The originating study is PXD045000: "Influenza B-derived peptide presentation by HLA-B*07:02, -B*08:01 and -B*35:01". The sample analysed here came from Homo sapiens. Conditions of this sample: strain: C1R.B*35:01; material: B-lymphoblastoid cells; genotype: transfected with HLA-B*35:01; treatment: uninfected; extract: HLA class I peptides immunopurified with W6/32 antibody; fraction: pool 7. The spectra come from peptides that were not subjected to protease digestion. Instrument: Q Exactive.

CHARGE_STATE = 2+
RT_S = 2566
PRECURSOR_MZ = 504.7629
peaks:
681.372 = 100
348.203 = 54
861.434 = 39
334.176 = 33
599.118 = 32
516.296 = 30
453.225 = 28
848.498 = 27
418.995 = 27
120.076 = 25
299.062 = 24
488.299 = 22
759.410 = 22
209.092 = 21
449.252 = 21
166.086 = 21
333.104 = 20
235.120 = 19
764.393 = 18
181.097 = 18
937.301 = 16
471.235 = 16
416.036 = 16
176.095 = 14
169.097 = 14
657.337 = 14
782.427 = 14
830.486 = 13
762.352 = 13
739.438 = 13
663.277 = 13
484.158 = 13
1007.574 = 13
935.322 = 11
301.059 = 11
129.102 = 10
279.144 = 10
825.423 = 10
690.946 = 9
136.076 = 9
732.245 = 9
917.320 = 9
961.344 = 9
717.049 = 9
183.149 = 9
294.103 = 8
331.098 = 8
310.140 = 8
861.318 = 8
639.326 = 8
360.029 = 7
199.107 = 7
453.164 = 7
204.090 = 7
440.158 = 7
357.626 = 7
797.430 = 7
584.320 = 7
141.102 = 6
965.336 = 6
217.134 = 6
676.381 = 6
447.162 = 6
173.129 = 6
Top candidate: EPTPIHPAF (confidence 0.99)
Formula: C48H69N11O13
Calculated monoisotopic mass: 1007.5076 Da
Mass error: +3.6 ppm
Backbone bonds with an ion: 6 of 8
Stretches of unproven order: E1-P2, P7-A8
Peaks accounted for:
| m/z | ion |
|---|---|
| 166.086 | y1 |
| 199.107 | a2 |
| 209.092 | b2-H2O |
| 310.140 | b3-H2O |
| 334.176 | y3 |
| 348.203 | int PIH |
| 449.252 | int TPIH |
| 453.225 | y4-H2O |
| 471.235 | y4 |
| 516.296 | int PIHPA |
| 584.320 | y5 |
| 657.337 | b6-H2O |
| 681.372 | y6 |
| 782.427 | y7 |
| 825.423 | b8-H2O |